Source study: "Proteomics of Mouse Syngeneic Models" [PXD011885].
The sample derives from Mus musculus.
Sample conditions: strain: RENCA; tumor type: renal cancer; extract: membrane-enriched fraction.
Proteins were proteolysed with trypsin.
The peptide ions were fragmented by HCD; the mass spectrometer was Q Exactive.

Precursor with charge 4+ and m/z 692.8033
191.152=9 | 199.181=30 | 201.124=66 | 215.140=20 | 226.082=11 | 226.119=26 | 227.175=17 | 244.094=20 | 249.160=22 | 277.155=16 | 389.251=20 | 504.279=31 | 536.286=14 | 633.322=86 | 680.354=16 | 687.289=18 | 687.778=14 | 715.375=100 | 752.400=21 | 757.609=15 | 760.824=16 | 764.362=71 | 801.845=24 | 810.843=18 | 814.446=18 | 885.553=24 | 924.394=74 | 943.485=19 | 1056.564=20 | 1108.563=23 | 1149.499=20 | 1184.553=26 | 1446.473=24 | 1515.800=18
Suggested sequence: DLPWAHC(cam)NHSWNTPQC(cam)MEDTLR (90%)
PTMs: carbamidomethylation on C7 and carbamidomethylation on C16
Formula: C117H170N36O37S3
Theoretical neutral mass: 2767.1690 Da
Bonds covered: 6 of 21
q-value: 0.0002
Source protein: Sodium- and chloride-dependent taurine transporter (Slc6a6, O35316)
Location: 156-177
Residues whose order the peaks leave open: D1-T13, P14-Q15, T20-R22
Fragment matches: 389.25: y3, 504.28: y4, 633.32: y5, 764.36: y6, 924.39: y7, 1149.50: y9, 810.84: y13-NH3++, 201.12: a2, 215.14: internal TL, 226.12: internal PQ